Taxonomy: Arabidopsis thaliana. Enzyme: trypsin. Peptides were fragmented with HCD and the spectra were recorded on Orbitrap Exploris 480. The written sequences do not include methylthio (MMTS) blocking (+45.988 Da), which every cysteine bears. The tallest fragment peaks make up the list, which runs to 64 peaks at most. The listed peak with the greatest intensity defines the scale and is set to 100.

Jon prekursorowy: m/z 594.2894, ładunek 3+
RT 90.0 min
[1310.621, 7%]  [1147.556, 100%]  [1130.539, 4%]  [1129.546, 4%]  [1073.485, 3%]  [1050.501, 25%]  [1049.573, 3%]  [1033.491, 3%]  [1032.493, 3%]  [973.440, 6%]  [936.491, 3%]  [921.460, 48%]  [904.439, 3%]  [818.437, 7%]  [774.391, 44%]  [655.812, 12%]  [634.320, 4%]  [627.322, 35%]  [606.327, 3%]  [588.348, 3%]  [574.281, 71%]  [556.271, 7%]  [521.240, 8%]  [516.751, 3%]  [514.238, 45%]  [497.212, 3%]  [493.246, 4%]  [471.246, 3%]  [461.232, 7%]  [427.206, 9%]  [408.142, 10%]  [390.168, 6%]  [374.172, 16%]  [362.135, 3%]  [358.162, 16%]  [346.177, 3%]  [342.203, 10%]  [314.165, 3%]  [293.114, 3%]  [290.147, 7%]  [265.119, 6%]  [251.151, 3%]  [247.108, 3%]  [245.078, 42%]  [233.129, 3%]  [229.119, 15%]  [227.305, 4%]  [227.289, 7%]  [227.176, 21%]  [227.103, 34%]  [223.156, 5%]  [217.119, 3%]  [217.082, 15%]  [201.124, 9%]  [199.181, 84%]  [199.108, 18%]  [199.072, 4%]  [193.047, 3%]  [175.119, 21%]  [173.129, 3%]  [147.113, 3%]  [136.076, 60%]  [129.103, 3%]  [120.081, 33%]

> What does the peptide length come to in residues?
14 residues in total.

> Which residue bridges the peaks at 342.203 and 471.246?
A residue mass of 129.043, that of glutamate (E), matches the observed gap of 129.043.

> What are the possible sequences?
{"LLDEYPEFFISHDR": "confident"}

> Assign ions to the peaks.
| m/z | ion |
|---|---|
| 120.081 | imm F |
| 136.076 | imm Y |
| 173.129 | IS-CO internal |
| 175.119 | y1+ |
| 199.108 | PE-CO internal |
| 199.181 | a2+ |
| 201.124 | IS internal |
| 217.082 | DE-CO internal |
| 227.103 | PE internal |
| 227.176 | b2+ |
| 229.119 | LD internal |
| 245.078 | DE internal |
| 265.119 | EY-CO internal |
| 290.147 | y2+ |
| 293.114 | EY internal |
| 314.165 | y5++ |
| 342.203 | b3+ |
| 358.162 | LDE internal |
| 374.172 | PEF internal |
| 390.168 | EYP internal |
| 408.142 | DEY internal |
| 427.206 | y3+ |
| 461.232 | y7++ |
| 471.246 | b4+ |
| 497.212 | y4-NH3+ |
| 514.238 | y4+ |
| 516.751 | y8-H2O++ |
| 521.240 | PEFF internal |
| 574.281 | y9++ |
| 627.322 | y5+ |
| 655.812 | y10++ |
| 774.391 | y6+ |
| 904.439 | y7-NH3+ |
| 921.460 | y7+ |
| 1032.493 | y8-H2O+ |
| 1033.491 | y8-H2O+ isotope |
| 1050.501 | y8+ |
| 1129.546 | y9-H2O+ |
| 1130.539 | y9-NH3+ |
| 1147.556 | y9+ |
| 1310.621 | y10+ |

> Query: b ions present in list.
b2, b3 and b4.

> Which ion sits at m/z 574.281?
The signal at m/z 574.281 is annotated y9++: the last 9 residues (PEFFISHDR), charge 2+.

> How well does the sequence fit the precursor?
The theoretical m/z is 594.2895, which gives an error of -0.2 ppm.

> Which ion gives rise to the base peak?
Peak m/z 1147.556 -> y9+: the last 9 residues (PEFFISHDR), charge 1+.